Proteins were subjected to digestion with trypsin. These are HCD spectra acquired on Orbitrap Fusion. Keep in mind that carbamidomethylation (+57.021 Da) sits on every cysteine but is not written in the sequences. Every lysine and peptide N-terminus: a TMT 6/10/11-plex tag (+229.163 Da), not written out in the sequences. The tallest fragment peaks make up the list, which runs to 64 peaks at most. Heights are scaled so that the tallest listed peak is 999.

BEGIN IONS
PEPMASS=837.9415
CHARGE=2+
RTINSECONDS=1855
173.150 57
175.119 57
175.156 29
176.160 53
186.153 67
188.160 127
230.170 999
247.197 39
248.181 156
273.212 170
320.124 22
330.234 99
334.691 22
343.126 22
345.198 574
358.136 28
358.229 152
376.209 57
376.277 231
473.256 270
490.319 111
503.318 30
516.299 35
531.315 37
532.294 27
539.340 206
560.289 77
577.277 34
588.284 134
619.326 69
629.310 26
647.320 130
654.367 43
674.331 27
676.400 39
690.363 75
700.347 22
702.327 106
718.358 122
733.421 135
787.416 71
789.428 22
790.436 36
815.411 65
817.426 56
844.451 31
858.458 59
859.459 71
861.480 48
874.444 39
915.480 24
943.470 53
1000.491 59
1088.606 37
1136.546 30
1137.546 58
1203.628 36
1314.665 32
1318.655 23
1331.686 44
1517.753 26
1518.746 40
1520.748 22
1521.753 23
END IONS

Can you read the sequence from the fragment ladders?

The neutral mass of the precursor (m/z 837.9415, 2+) is 1673.868 Da.

y ladder from the C-terminus, baseline water + proton = 19.018:
y1 376.277: +357.259 = K(+229.16)
y2 539.340: +163.063 = Y
y3 654.367: +115.027 = D
y5 858.458: +204.091 = possibly F + G (order not shown)
The whole peptide (MH+) lies 816.42 above the last y ion, matching a gap (residues unknown)

With a proton (1.007) as the starting point, the b ladder from the N-terminus reads:
b1 358.229: +357.222 = Q with the terminal +229.16
b2 473.256: +115.027 = D
b3 560.289: +87.033 = S
b4 647.320: +87.031 = S
b5 718.358: +71.038 = A
b6 817.426: +99.068 = V
b7 874.444: +57.018 = G
b9 1136.546: +262.102 = possibly D + F (order not shown)
From: last b ion; to: whole peptide (MH+ - H2O); difference: 520.32 = possibly K(+229.16) + Y (order not shown)

b 874.444 plus y 654.367 differs from the neutral mass plus two protons by 147.07 = F

The matching sequence is QDSSAVGFDYK, which has a calculated mass of 1673.867 Da.

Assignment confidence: 0.99
Labelled peaks: y1 (376.28), y2 (539.34), y3 (654.37), y5 (858.46), b1 (358.23), b2 (473.26), b3 (560.29), b4 (647.32), b5 (718.36), b6 (817.43), b7 (874.44), b9 (1136.55), b4-18 (629.31), b5-18 (700.35), a1 (330.23), a3 (532.29), a4 (619.33), a5 (690.36), a6 (789.43), internal GFD (320.12), cleaved tag (230.17)